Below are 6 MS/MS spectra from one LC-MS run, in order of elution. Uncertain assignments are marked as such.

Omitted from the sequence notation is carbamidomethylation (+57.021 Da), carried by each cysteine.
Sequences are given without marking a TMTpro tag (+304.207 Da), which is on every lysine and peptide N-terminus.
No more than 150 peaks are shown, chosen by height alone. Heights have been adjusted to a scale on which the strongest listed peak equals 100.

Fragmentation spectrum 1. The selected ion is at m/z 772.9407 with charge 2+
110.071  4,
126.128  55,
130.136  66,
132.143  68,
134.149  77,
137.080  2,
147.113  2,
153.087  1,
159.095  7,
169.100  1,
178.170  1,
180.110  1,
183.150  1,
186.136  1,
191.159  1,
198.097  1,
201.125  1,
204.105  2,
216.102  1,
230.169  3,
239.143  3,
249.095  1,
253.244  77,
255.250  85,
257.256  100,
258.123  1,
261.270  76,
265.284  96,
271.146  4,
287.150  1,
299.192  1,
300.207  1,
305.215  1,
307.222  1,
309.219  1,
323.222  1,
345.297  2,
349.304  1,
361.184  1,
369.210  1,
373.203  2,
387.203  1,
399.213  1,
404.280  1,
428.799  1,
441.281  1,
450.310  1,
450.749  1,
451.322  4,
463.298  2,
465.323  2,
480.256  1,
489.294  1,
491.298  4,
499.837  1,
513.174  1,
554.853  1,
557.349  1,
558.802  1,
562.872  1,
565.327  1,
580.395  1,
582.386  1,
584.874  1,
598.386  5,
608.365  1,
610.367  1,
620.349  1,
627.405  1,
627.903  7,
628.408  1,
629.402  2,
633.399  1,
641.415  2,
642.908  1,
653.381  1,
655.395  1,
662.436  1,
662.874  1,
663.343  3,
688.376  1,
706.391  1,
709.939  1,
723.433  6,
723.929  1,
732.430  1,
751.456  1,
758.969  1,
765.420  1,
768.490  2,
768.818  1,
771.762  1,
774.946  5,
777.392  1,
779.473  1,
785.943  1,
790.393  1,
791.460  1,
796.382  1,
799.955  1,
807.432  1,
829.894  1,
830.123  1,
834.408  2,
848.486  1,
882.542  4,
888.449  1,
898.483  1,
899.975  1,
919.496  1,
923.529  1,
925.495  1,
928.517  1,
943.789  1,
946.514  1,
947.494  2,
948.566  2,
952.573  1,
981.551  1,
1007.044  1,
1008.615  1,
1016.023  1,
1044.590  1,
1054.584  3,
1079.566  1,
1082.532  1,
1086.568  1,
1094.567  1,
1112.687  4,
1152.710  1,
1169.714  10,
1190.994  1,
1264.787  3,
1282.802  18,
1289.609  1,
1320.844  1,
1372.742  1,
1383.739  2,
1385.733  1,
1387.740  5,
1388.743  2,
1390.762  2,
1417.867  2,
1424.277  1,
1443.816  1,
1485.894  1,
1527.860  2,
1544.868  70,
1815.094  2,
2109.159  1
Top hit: WGDNGLFK
Match confidence: likely
Runners-up: none
Assigned peaks: reporter at 126.128 | reporter at 130.136 | reporter at 132.143 | reporter at 134.149 | Imm-W at 159.095 | whole tag at 305.215 | y1 at 451.322 | a1 at 463.298 | b1 at 491.298 | y2 at 598.386 | b3 at 663.343 | y4-NH3 at 751.456 | y4 at 768.490 | b4 at 777.392 | b5 at 834.408 | y5 at 882.542 | a6 at 919.496 | b6 at 947.494 | y7 at 1054.584 | b7 at 1094.567 | precursor at 1544.868

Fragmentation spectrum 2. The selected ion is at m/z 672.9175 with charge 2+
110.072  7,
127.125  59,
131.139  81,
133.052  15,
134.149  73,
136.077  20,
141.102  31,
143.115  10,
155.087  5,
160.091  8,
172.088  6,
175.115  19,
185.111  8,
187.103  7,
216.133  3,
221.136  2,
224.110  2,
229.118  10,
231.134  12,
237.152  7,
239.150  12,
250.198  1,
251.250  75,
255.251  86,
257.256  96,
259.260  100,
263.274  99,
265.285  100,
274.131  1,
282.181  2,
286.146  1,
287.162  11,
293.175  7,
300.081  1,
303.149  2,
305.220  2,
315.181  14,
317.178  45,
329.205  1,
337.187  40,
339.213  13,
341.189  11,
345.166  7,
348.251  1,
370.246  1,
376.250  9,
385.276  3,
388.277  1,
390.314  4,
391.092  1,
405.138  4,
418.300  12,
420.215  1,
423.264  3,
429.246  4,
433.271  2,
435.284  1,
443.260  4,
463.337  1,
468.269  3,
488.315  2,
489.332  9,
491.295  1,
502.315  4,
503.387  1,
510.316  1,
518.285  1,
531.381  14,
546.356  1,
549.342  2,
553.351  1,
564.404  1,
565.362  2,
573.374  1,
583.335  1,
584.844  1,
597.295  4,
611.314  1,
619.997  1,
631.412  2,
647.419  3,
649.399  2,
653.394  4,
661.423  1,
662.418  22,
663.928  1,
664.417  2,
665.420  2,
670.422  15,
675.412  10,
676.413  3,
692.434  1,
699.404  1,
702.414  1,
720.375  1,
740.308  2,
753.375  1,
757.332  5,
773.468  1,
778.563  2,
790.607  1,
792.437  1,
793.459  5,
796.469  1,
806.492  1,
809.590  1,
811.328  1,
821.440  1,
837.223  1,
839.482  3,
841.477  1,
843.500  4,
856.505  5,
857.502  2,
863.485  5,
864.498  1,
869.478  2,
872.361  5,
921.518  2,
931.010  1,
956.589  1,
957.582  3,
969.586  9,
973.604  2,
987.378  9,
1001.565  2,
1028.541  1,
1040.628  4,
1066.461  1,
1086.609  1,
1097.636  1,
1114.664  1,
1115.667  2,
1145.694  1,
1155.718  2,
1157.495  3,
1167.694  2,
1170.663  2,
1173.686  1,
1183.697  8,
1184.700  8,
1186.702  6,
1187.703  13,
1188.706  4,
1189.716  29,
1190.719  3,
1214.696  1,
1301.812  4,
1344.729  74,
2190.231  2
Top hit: ALWPALLTR
Match confidence: toss-up
Runners-up: none
Assigned peaks: reporter at 127.125 | reporter at 131.139 | reporter at 134.149 | a1 at 348.251 | b1 at 376.250 | b2 at 489.332 | y5 at 573.374 | a3 at 647.419 | y6-NH3 at 653.394 | y6 at 670.422 | b3 at 675.412 | b3 M+1 at 676.413 | y7-NH3 at 839.482 | b5 at 843.500 | y7 at 856.505 | y7 M+1 at 857.502 | b6 at 956.589 | y8 at 969.586

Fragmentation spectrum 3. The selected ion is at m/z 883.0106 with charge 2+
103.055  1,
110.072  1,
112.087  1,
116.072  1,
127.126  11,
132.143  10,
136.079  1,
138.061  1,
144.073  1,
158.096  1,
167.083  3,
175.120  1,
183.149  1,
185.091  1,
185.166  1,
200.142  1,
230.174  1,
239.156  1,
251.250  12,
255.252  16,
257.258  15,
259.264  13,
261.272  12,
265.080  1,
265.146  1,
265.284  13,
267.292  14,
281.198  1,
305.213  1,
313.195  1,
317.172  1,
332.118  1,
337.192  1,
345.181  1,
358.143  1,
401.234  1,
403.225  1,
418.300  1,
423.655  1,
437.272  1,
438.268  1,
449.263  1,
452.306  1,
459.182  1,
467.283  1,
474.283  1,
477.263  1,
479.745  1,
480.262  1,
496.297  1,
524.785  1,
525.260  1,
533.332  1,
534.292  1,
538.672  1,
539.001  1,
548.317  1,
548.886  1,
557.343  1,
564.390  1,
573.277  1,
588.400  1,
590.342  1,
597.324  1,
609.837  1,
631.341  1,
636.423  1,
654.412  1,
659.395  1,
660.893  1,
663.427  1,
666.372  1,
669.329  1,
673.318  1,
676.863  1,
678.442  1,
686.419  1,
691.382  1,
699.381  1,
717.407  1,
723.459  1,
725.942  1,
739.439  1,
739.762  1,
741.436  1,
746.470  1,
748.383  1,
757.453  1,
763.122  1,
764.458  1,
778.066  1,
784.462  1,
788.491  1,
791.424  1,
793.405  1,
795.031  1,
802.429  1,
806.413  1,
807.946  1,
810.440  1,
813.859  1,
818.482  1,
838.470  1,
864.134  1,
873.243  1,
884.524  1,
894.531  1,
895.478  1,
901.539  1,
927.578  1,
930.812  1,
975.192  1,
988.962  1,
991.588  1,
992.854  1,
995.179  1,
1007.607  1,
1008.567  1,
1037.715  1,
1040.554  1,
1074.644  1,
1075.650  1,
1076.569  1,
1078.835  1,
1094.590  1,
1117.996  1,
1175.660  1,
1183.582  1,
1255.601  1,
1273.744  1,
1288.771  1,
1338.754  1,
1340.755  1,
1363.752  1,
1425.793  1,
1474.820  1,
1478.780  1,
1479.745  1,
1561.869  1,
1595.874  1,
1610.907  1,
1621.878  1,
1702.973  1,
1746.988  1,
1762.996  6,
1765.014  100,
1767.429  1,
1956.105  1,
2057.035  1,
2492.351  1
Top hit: GDLTFGIPSVIVSR
Match confidence: toss-up
Runners-up: none
Assigned peaks: Imm-R-NH3 at 112.087 | reporter at 127.126 | reporter at 132.143 | y1 at 175.120 | whole tag at 305.213 | a2 at 449.263 | b2 at 477.263 | b3 at 590.342 | b4 at 691.382 | y7-H2O at 739.439 | y7 at 757.453 | b5 at 838.470 | b6 at 895.478 | y9 at 927.578 | b7 at 1008.567 | y10 at 1074.644 | y10 M+1 at 1075.650 | y11 at 1175.660 | y12 at 1288.771 | precursor at 1765.014

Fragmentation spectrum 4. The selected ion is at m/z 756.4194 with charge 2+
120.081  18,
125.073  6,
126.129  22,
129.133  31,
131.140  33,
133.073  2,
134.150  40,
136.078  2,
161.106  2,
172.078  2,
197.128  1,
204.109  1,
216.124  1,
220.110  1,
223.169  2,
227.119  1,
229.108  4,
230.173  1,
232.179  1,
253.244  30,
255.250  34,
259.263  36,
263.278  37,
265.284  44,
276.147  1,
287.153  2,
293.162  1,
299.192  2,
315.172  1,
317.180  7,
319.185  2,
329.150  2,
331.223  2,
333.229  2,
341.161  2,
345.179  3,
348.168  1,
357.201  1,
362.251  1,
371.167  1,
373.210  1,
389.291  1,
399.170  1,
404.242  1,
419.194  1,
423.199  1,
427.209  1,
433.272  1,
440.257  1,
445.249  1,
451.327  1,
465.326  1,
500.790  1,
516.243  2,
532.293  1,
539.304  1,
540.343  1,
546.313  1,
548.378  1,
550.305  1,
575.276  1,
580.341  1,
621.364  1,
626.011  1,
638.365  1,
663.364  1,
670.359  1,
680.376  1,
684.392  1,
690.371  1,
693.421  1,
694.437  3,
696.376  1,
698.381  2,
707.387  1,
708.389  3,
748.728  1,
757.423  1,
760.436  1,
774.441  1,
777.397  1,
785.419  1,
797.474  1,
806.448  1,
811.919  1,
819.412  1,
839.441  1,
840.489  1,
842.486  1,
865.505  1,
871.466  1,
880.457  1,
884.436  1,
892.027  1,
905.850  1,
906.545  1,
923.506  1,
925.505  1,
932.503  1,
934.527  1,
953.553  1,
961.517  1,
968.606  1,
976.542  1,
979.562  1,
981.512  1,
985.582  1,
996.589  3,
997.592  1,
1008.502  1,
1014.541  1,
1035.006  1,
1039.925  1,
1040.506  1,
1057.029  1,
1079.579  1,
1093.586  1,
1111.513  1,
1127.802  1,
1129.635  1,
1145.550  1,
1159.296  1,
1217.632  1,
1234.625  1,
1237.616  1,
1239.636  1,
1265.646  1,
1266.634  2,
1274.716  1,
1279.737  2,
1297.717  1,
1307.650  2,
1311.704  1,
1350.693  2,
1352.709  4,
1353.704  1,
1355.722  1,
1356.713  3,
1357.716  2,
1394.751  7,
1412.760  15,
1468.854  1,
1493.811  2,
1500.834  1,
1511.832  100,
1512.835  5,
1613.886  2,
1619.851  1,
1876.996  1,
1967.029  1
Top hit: QFLFRPWDV
Match confidence: very likely
Runners-up: none
PTMs: only the fixed ones
Error: -1.0 ppm
Share of listed intensity explained: 45%
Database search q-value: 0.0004
Protein: Ubiquitin-like modifier-activating enzyme 1 (Uba1, G3IBG3)
Specificity: one end was not made by the enzyme
Assigned peaks: Imm-F at 120.081 | reporter at 126.129 | reporter at 129.133 | reporter at 131.140 | reporter at 134.150 | y3 at 419.194 | b1 at 433.272 | y4 at 516.243 | b2 at 580.341 | b3 at 693.421 | y6 at 819.412 | b4 at 840.489 | y7 at 932.503 | b5-NH3 at 979.562 | b5 at 996.589 | b5 M+1 at 997.592 | y8 at 1079.579 | b7 at 1279.737 | b8 at 1394.751 | precursor at 1511.832 | precursor M+1 at 1512.835

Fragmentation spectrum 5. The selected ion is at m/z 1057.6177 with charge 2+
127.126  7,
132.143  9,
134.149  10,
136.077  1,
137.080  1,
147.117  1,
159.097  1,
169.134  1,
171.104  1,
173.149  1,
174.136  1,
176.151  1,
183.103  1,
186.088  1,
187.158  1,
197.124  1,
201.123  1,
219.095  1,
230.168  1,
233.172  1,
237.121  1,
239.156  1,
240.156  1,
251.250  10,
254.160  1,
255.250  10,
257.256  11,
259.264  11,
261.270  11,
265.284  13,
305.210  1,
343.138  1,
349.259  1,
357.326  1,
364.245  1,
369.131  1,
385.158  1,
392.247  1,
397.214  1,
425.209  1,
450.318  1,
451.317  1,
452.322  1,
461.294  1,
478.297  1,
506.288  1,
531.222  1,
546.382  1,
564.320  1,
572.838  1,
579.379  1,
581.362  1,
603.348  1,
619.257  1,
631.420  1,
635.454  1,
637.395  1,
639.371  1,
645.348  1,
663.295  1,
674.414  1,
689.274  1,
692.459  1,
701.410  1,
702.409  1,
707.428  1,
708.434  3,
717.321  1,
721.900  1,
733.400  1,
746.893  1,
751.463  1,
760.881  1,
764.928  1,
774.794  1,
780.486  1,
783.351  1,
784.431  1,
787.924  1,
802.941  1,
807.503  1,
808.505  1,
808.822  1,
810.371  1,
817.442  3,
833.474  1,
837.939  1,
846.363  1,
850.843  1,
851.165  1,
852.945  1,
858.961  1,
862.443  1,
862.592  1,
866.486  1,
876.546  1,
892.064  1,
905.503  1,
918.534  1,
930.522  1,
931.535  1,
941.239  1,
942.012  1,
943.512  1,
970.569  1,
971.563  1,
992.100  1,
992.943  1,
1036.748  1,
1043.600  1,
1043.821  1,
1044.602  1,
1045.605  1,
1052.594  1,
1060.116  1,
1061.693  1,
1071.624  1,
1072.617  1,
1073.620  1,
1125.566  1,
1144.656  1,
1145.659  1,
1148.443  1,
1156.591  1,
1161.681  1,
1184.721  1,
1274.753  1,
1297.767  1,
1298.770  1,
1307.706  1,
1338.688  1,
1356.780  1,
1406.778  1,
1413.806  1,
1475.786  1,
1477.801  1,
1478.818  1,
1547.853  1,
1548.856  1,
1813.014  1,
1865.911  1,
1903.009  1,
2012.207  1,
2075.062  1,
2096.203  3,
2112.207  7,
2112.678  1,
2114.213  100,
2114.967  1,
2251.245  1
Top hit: SNPVDILTYVAWK
Match confidence: very likely
Runners-up: none
PTMs: only the fixed ones
Error: +6.6 ppm
Share of listed intensity explained: 60%
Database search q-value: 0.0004
Specificity: one end was not made by the enzyme
Assigned peaks: reporter at 127.126 | reporter at 132.143 | reporter at 134.149 | Imm-Y at 136.077 | Imm-Y M+1 at 137.080 | a1 at 364.245 | b1 at 392.247 | y1 at 451.317 | y1 M+1 at 452.322 | a2 at 478.297 | b2 at 506.288 | b3 at 603.348 | y2 at 637.395 | a4 at 674.414 | b4 at 702.409 | y3 at 708.434 | y4 at 807.503 | y4 M+1 at 808.505 | b5 at 817.442 | b6 at 930.522 | y5 at 970.569 | b7 at 1043.600 | b7 M+1 at 1044.602 | b7 M+2 at 1045.605 | y6 at 1071.624 | b8 at 1144.656 | b8 M+1 at 1145.659 | y8 at 1297.767 | y8 M+1 at 1298.770 | b9 at 1307.706 | b10 at 1406.778 | b11 at 1477.801 | precursor at 2114.213

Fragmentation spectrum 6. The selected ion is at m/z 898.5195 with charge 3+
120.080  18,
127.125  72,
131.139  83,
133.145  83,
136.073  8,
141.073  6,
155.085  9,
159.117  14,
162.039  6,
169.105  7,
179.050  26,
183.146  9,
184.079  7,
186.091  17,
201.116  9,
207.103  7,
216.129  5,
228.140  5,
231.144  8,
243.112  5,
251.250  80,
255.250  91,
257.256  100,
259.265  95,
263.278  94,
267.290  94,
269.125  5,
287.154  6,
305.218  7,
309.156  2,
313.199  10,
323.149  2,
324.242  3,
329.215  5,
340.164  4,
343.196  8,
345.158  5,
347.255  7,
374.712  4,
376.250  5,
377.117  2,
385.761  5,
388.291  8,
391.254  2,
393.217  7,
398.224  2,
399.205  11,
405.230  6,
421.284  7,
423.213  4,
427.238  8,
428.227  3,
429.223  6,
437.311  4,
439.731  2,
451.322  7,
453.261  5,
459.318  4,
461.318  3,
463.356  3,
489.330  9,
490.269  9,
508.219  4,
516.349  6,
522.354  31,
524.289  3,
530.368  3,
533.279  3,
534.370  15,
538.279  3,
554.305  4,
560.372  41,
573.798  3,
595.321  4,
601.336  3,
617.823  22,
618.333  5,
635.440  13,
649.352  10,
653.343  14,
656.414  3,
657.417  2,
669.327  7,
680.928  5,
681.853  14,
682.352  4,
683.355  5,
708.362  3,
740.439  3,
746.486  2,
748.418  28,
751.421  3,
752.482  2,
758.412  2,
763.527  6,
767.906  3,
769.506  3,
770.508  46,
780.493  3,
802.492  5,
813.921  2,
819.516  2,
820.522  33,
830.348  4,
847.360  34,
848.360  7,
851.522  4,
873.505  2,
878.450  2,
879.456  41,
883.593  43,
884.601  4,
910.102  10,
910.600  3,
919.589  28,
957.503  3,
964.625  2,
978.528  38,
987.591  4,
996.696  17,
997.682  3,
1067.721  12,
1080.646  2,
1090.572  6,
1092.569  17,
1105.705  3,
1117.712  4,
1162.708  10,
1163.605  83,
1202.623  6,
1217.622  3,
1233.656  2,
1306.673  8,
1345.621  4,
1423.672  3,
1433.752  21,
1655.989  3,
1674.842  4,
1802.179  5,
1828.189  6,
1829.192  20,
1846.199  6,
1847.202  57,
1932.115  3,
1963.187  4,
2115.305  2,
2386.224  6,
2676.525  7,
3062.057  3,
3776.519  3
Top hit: ALAPLLLAFVTKPNGALESC
Match confidence: likely
Runners-up: none
Assigned peaks: Imm-F at 120.080 | reporter at 127.125 | reporter at 131.139 | reporter at 133.145 | y1 at 179.050 | int(PNG) at 269.125 | int(PNGA) at 340.164 | b1 at 376.250 | y3-H2O at 377.117 | int(PLLL) at 437.311 | b2 at 489.330 | b3 at 560.372 | y10-H2O++ at 681.853 | y10-H2O++ M+1 at 682.352 | b5 at 770.508 | int(FVTK) at 780.493 | y12++ at 813.921 | y8 at 847.360 | y8 M+1 at 848.360 | b6 at 883.593 | b6 M+1 at 884.601 | b8 at 1067.721 | b12-H2O at 1829.192 | b12 at 1847.202 | b15 at 2115.305

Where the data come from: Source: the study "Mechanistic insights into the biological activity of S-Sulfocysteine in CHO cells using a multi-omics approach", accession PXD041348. The sample material stems from Cricetulus griseus. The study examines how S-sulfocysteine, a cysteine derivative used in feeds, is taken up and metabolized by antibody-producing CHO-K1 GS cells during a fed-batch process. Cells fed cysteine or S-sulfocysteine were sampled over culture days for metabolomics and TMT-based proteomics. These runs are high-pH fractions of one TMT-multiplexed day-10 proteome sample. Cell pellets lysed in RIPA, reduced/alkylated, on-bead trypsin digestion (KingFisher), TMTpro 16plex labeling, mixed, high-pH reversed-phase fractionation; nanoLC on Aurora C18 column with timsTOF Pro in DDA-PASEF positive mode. Conditions of this sample: run type: fraction series; strain: CHO-K1 GS; material: cells; extract: tryptic peptides, high pH reversed-phase fraction; fraction: fraction 4. For digestion, trypsin was used. MS/MS acquired on timsTOF Pro.